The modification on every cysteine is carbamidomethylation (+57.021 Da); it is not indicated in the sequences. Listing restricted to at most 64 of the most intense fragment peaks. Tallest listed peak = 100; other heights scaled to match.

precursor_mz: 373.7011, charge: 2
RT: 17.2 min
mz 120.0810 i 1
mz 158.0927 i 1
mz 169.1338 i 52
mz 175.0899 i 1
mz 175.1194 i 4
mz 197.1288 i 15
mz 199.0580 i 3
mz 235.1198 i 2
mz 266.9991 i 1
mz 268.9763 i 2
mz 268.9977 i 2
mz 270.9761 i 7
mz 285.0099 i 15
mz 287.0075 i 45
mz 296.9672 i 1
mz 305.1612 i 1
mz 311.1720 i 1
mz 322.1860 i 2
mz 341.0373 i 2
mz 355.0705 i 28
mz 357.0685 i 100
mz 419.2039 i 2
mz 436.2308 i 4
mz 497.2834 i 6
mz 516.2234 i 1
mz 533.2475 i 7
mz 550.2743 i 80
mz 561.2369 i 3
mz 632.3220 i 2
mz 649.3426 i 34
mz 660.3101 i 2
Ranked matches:
1. PVNNFR, secure, 99%
Calculated mass: 745.3871 Da
Matched intensity: 48%
Cleavages seen: 5 of 5
Stretches of unproven order: none
What each peak is:
y(1): 175.1194
y(2): 322.1860
y(3): 436.2308
y(4): 550.2743
y(5): 649.3426
b(2): 197.1288
b(3): 311.1720
y(1)-NH3: 158.0927
y(2)-NH3: 305.1612
y(3)-NH3: 419.2039
y(4)-NH3: 533.2475
y(5)-NH3: 632.3220
a(2): 169.1338
immonium F: 120.0810

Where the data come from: The biological source of the sample is Homo sapiens. Peptides were generated by digestion with trypsin. Peptide fragmentation: HCD.